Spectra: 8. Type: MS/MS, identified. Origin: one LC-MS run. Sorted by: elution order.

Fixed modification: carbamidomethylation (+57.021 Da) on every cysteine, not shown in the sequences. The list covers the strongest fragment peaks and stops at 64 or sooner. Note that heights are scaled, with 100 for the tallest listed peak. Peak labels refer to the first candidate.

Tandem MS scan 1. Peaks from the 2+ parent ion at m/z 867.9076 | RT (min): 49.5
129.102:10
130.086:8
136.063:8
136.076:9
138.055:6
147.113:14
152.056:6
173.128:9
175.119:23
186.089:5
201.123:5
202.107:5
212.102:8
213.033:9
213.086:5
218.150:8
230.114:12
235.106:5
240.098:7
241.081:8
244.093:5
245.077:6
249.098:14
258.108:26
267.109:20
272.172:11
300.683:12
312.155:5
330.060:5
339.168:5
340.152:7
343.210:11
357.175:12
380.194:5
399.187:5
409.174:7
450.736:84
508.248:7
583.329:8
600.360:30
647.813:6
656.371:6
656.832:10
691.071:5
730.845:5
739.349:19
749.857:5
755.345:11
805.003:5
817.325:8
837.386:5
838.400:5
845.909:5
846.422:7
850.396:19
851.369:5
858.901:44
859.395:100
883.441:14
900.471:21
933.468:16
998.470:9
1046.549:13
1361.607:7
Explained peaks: y1 +R 175.12, y2 +P 272.17, y3 +A 343.21, y5 +TR 600.36, y8 +GQD 900.47, y8^2 450.74, y9^2 +D 508.25, y13^2 739.35, b2 +QE 258.11, b3 +V 357.18, y5-17 583.33, y8-17 883.44, y9-17 998.47, y12-17 1361.61, y13-17^2 730.85, b2-18 240.10, b2-17 241.08, b3-18 339.17, b3-17 340.15, b7-18 817.33, a2 230.11, precursor-18^2 858.90, precursor-17^2 859.40, internal GQ 186.09, internal SF 235.11, internal QD 244.09, internal ED 245.08
Peptide: QEVSFEDGQDTRAPR
Confidence: very strong
PTMs: none
Precursor error: +2.2 ppm

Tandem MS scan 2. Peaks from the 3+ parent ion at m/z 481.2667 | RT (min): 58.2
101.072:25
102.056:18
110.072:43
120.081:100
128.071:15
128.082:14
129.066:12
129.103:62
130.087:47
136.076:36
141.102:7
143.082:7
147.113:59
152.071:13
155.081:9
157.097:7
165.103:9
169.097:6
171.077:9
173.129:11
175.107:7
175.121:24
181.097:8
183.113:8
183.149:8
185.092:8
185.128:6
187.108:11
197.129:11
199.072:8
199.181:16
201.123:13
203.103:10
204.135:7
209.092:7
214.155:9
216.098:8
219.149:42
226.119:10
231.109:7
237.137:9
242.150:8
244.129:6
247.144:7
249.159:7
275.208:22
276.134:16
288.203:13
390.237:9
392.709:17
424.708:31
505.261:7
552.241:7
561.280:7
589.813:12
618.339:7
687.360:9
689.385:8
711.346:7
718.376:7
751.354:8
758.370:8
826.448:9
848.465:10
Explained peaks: y1 +K 147.11, y2 +K 275.21, y3 +D 390.24, y4 +D 505.26, y5 +I 618.34, y6 +A 689.39, y7 +H 826.45, b2 +VF 247.14, y1-18 129.10, y1-17 130.09, y3-17^2 187.11, y4-18^2 244.13, y10-17^2 589.81, a2 219.15, imm(Q) 101.07, imm(H) 110.07, imm(F) 120.08
Peptide: VFQLQHAIDDKK
Confidence: very strong
PTMs: none
Precursor error: +4.0 ppm

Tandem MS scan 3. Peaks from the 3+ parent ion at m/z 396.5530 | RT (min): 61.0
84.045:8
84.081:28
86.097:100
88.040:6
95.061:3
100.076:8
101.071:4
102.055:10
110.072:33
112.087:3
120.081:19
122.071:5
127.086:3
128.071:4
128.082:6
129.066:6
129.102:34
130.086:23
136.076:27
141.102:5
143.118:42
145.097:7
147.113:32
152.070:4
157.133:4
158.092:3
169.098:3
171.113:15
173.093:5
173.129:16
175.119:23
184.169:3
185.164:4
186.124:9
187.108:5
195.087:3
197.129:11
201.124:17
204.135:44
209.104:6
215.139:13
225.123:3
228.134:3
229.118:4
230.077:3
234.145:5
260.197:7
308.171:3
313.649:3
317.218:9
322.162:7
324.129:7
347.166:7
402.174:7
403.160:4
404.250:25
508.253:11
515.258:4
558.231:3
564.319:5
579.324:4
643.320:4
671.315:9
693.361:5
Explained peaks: y1 +K 147.11, y2 +G 204.14, y3 +L 317.22, y4 +S 404.25, b5 508.25, b6 +Y 671.32, y1-18 129.10, y1-17 130.09, y2-18 186.12, y2-17 187.11, a2 157.13, a6 643.32, internal LG-28 143.12, internal LG 171.11, internal IS-28 173.13, internal HG 195.09, internal IS 201.12, internal AH 209.10, internal HGE 324.13, imm(E-18) 84.05, imm(K-17) 84.08, imm(L/I) 86.10, imm(E) 102.06, imm(H) 110.07, imm(Y) 136.08
Peptide: LAHGEYISLGK
Confidence: very strong
PTMs: none
Precursor error: +2.1 ppm

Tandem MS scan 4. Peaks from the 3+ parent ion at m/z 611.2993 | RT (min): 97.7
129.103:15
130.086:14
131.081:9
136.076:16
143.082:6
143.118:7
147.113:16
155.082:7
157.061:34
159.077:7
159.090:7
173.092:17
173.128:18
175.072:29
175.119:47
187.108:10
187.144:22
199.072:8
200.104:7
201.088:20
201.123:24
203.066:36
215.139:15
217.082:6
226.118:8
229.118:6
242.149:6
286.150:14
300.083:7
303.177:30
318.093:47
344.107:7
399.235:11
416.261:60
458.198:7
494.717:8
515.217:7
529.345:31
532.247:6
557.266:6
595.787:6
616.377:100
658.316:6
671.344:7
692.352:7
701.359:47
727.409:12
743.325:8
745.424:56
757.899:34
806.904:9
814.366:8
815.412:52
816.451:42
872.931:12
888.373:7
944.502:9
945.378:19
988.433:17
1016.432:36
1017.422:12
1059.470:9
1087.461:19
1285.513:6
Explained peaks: y1 +R 175.12, y2 +Q 303.18, y3 +L 416.26, y4 +L 529.35, y5 +S 616.38, y6 +E 745.42, y7 +A 816.45, y13^2 701.36, y14^2 +L 757.90, y15^2 +D 815.41, y16^2 +D 872.93, b2 +SD 203.07, b3 +D 318.09, b8 888.37, b10 +GA 1016.43, b11 +A 1087.46, y2-17 286.15, y3-17 399.24, y6-18 727.41, y13-18^2 692.35, y15-17^2 806.90, b3-18 300.08, b13-18 1285.51, a2 175.07, a10 988.43, a11 1059.47, internal AA 143.08, internal AE-28 173.09, internal SL-28 173.13, internal ES-18 199.07, internal GAA 200.10, internal AE 201.09, internal SL 201.12, internal ES 217.08, internal DL 229.12, internal LQ 242.15, internal GRDE 458.20
Peptide: SDDLGRDEGAAESLLQR
Confidence: very strong
PTMs: none
Precursor error: +2.9 ppm

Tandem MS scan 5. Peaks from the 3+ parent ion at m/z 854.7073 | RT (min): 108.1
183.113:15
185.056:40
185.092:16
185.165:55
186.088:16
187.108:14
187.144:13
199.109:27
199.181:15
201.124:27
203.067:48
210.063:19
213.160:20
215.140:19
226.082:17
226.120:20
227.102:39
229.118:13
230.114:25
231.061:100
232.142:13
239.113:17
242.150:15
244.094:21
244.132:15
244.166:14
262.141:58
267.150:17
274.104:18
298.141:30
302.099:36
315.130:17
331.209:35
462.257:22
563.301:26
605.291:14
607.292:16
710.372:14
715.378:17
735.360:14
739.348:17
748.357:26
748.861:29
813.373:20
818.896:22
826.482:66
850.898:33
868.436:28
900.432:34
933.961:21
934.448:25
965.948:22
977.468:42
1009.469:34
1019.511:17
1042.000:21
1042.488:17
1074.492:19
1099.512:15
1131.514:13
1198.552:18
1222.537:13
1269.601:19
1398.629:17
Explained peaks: y2 +DK 262.14, y4 +SI 462.26, y5 +T 563.30, y6 +F 710.37, y14^2 850.90, y15^2 +V 900.43, y16^2 +M 965.95, y17^2 +S 1009.47, b2 +DD 231.06, b3 +A 302.10, y2-18 244.13, y14-64^2 818.90, y17-64^2 977.47, a2 203.07, a3 274.10, internal ANE 315.13
Peptide: DDANESMVM(+15.99)TEEDRNVFTSIDK
Confidence: strong
PTMs: oxidation on M9
Precursor error: +4.0 ppm

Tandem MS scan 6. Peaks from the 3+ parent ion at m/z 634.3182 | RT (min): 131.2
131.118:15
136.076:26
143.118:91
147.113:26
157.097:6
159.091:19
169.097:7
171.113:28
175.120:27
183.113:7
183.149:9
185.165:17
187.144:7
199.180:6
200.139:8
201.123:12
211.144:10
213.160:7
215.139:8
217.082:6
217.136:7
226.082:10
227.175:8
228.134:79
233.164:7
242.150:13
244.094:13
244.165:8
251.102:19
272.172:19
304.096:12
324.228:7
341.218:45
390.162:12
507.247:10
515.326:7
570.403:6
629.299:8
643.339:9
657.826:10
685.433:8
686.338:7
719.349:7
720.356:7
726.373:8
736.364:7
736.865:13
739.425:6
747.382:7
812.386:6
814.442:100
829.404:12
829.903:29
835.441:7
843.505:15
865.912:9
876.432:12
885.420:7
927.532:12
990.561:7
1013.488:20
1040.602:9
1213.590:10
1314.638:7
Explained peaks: y1 +K 147.11, y6 747.38, y7 +E 876.43, y8 +H 1013.49, y8^2 507.25, y10 +SI 1213.59, y11 +T 1314.64, y11^2 657.83, y15^2 865.91, b2 +AV 171.11, b3 +G 228.13, a2 143.12, a3 200.14, internal GDM 304.10
Peptide: AVGDMLTSIHELTEQEK
Confidence: very strong
PTMs: none
Precursor error: +4.2 ppm

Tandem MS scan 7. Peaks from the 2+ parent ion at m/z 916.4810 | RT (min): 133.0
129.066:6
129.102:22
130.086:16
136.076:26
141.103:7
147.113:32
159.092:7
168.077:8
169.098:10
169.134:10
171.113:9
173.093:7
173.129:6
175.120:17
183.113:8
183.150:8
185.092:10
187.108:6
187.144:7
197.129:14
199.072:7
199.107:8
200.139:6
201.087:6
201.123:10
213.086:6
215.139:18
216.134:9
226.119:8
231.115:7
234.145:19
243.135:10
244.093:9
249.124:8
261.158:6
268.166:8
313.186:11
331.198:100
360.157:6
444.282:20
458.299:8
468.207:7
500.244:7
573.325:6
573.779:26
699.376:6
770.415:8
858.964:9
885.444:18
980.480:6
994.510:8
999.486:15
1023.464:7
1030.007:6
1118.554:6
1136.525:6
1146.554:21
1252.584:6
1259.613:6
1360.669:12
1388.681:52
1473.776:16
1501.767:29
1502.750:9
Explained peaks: y1 +K 147.11, y2 +S 234.15, y3 +P 331.20, y4 +L 444.28, y5 +E 573.33, y15^2 858.96, b6 699.38, b7 +A 770.42, b8 +D 885.44, b9 +N 999.49, b9^2 500.24, b10 +F 1146.55, b10^2 573.78, b12 +LE 1388.68, b13 +L 1501.77, y1-18 129.10, y1-17 130.09, y2-18 216.13, y3-18 313.19, a10 1118.55, a13 1473.78, internal VT-28 173.13, internal VT-18 183.11, internal PS 185.09, internal TL-28 187.14, internal TL-18 197.13, internal VT 201.12, internal TL 215.14, internal LE 243.14, internal FL 261.16
Peptide: DRNVTLADNFLELPSK
Confidence: very strong
PTMs: none
Precursor error: -0.1 ppm

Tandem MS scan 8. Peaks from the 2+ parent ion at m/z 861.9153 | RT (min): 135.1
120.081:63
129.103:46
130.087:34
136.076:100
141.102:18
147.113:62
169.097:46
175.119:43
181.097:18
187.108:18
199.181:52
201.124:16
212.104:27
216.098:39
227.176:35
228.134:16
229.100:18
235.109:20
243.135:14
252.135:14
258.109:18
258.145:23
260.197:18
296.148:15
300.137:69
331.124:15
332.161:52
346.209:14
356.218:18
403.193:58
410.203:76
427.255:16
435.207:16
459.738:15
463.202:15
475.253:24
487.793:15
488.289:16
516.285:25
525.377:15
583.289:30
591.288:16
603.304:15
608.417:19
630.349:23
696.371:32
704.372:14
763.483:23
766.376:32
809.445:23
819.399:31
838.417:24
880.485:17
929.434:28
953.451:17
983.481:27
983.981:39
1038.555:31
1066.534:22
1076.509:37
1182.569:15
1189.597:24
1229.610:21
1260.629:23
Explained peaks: y1 +K 147.11, y3 +AQ 346.21, y4 +E 475.25, y5 +Q 603.30, y6 +Y 766.38, y7 +Y 929.43, y8 +F 1076.51, y9 +L 1189.60, y10 +A 1260.63, b2 +MP 229.10, b3 +A 300.14, b4 +Y 463.20, y1-18 129.10, y1-17 130.09, y2-17 258.15, a4 435.21, internal PAY 332.16, internal PAYAL 516.29, imm(F) 120.08, imm(Y) 136.08
Peptide: MPAYALFYYQEAQK
Confidence: very strong
PTMs: none
Precursor error: +2.2 ppm
Likely also present: IIEAIYEM(+15.99)LGPEVTK [z=2] - b2 227.18, b3 356.22, b4 427.26, y6 630.35, y10 1182.57

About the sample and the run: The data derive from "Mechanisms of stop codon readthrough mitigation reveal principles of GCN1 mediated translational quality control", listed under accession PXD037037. The study's record names Caenorhabditis elegans and Homo sapiens. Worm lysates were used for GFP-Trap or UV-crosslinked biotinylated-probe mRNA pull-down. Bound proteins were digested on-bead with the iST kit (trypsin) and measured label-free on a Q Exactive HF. For digestion, trypsin was used. Mass spectrometer Q Exactive HF, fragmentation HCD.